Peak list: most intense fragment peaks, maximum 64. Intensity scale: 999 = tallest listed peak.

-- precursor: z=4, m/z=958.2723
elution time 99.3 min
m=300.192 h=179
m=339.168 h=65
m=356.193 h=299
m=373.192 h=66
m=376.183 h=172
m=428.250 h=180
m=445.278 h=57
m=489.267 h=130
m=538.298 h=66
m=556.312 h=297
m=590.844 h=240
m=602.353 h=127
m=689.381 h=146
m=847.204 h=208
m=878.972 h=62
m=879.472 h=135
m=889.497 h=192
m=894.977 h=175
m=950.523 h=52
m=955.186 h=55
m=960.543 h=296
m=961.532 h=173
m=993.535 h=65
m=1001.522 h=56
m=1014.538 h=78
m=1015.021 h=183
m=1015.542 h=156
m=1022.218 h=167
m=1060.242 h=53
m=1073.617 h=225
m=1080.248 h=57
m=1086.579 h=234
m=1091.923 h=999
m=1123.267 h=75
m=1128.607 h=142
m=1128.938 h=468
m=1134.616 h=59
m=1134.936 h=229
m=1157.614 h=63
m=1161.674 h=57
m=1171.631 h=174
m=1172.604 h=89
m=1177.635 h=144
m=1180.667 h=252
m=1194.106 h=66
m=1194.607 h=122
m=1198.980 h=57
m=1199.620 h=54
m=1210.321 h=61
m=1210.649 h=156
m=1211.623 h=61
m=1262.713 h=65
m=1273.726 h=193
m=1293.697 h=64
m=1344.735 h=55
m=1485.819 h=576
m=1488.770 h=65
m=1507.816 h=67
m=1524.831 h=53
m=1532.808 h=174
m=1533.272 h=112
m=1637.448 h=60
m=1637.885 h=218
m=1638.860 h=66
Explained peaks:
  376.183 y3 +NDK
  489.267 y4 +L
  602.353 y5 +L
  689.381 y6 +S
  889.497 y8 +SI
  960.543 y9 +A
  1073.617 y10 +L
  1273.726 y12 +SL
  1485.819 y14 +PD
  1091.923 y30^3
  1134.616 y31^3 +Q
  1210.321 y33^3 +VQ
  300.192 b3 +TVV
  428.250 b4 +Q
  556.312 b5 +Q
  1014.538 y19-17^2
  538.298 b5-18
  356.193 int VQQ
  1210.649 y33^3 isotope
Peptide call: TVVQQPISESFLSLVRQESSKPDSLLASISLLNDK at M+1
ID confidence: 80%
Other contenders: TVVQQPISESFLSLVRQ(+0.98)ESSKPDSLLASISLLNDK, probability 10%
Source protein: Zinc finger protein 518A (ZNF518A, Q6AHZ1)
Species: Homo sapiens

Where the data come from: Sample species: Homo sapiens. Sample details: strain: U2OS; treatment: untreated; time: 0 h; extract: His10-SUMO-2 conjugate purification (denaturing). Peptides were produced with trypsin as the protease. Fragmentation was carried out by HCD.